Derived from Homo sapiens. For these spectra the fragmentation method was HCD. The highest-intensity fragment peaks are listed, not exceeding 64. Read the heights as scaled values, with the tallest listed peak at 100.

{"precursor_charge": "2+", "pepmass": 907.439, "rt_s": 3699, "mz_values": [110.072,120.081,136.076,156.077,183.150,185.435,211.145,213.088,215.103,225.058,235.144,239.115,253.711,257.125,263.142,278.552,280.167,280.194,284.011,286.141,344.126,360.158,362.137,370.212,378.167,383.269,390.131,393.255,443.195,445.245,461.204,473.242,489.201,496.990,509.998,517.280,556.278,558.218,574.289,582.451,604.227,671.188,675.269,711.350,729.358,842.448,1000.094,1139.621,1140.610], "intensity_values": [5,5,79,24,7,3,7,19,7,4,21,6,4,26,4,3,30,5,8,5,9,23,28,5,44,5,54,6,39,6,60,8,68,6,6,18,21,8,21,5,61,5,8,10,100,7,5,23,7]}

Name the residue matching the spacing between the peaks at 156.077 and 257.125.
With a residue mass of 101.048, threonine (T) matches the gap of 101.048.

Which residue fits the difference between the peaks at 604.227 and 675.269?
The peaks are 71.042 apart, matching alanine (A) with residue mass 71.037.

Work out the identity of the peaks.
156.077 -> y1+ +H; 257.125 -> y2+ +T; 370.212 -> y3+ +L; 517.280 -> y4+ +F; 729.358 -> y6+ +PD; 842.448 -> y7+ +I; 1139.621 -> y10+ +PLS; 390.131 -> b3+ +(pyro)-QDY; 489.201 -> b4+ +V; 604.227 -> b5+ +D; 675.269 -> b6+ +A; 239.115 -> y2-H2O+; 711.350 -> y6-H2O+; 362.137 -> a3+; 461.204 -> a4+; 183.150 -> int PL-CO; 211.145 -> int PL; 213.088 -> int PD; 215.103 -> int VD; 235.144 -> int YV-CO; 263.142 -> int YV; 286.141 -> int VDA; 360.158 -> int PDF; 378.167 -> int DYV; 473.242 -> int IPDF; 574.289 -> int PDFLT; 110.072 -> imm(H); 120.081 -> imm(F); 136.076 -> imm(Y)

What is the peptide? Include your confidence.
(pyro)-QDYVDAPLSIPDFLTH 99%

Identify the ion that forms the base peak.
Peak at m/z 729.358, assigned y6+: the last 6 residues (PDFLTH), charge 1+.

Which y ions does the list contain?
y1, y2, y3, y4, y6, y7 and y10.

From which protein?
Phosphatidylinositol-3,5-bisphosphate 3-phosphatase MTMR14 (MTMR14, Q8NCE2), residues 274 to 289.

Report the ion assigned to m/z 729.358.
At m/z 729.358: y6+, corresponding to the last 6 residues (PDFLTH), charge 1+.